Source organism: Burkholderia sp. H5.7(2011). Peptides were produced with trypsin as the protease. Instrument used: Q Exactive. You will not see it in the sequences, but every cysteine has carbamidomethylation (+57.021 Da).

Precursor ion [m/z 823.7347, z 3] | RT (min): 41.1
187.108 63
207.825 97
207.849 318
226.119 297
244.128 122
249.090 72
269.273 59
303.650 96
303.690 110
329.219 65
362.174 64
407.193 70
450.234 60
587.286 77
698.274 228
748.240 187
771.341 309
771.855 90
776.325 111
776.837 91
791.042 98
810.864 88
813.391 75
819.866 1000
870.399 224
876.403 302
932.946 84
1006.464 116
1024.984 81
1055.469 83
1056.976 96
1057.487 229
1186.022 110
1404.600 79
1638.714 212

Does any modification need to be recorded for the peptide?
Yes, the peptide is modified: oxidation on M6.

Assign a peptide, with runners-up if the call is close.
VSGLTM(+15.99)LLPHGYEGQGPEHSSTR
ID confidence: 99%

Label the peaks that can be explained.
187.108 is b2+; 226.119 is b3-H2O+; 244.128 is b3+; 249.090 is internal TM(+15.99); 362.174 is internal LTM(+15.99); 407.193 is y7++; 450.234 is y4+; 587.286 is y5+; 771.341 is y14++; 810.864 is y15-H2O++; 813.391 is y7+; 819.866 is y15++; 870.399 is y8+; 876.403 is y16++; 932.946 is y17++; 1006.464 is y18++; 1024.984 is y19-CH4SO++; 1055.469 is y10+; 1056.976 is y19++; 1057.487 is y19++ isotope; 1404.600 is y13+; 1638.714 is y15+

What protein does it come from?
2-oxoglutarate dehydrogenase E1 component (E3D37_08625, A0AAX2RVS6, Burkholderia cepacia), residues 724 to 746; number of other genes with the same peptide: 4.